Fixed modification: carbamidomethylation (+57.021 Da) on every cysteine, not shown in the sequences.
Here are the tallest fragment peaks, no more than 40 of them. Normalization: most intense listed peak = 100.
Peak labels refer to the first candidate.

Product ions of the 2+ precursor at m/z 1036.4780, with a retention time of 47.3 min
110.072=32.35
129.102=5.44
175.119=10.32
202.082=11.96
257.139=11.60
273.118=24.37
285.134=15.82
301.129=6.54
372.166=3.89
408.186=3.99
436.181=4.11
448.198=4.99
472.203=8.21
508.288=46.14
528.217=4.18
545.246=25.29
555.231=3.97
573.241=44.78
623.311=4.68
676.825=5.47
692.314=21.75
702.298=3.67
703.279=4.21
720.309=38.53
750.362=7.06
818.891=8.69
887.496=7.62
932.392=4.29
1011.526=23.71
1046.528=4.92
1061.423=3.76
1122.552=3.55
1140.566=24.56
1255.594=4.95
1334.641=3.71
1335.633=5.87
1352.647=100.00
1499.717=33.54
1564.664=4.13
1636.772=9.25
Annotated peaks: 175.12 [y1 +R], 508.29 [y4 +GYI], 623.31 [y5 +D], 1011.53 [y8 +PYK], 1140.57 [y9 +E], 1255.59 [y10 +D], 1352.65 [y11 +P], 676.83 [y11++], 1499.72 [y12 +F], 750.36 [y12++], 1636.77 [y13 +H], 818.89 [y13++], 202.08 [b2 +SN], 273.12 [b3 +A], 436.18 [b4 +Y], 573.24 [b5 +H], 720.31 [b6 +F], 932.39 [b8 +PD], 1061.42 [b9 +E], 1564.66 [b13], 1122.55 [y9-H2O], 1334.64 [y11-H2O], 555.23 [b5-H2O], 702.30 [b6-H2O], 703.28 [b6-NH3], 408.19 [a4], 545.25 [a5], 692.31 [a6], 257.14 [HF-CO internal], 285.13 [HF internal], 301.13 [YH internal], 372.17 [AYH internal], 448.20 [YHF internal], 110.07 [imm(H)]
Call: SNAYHFPDEPYKDGYIR
Conf.: very strong, 99%
Modifications: none
Molecular formula: C95H130N24O29
Calculated mass: 2070.9436 Da
Explained intensity: 94%
Organism: Homo sapiens
Residues whose order the peaks leave open: S1-N2, P10-K12, G14-I16

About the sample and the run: The sample was sourced from Homo sapiens. The proteins underwent trypsin digestion. Ions fragmented via HCD.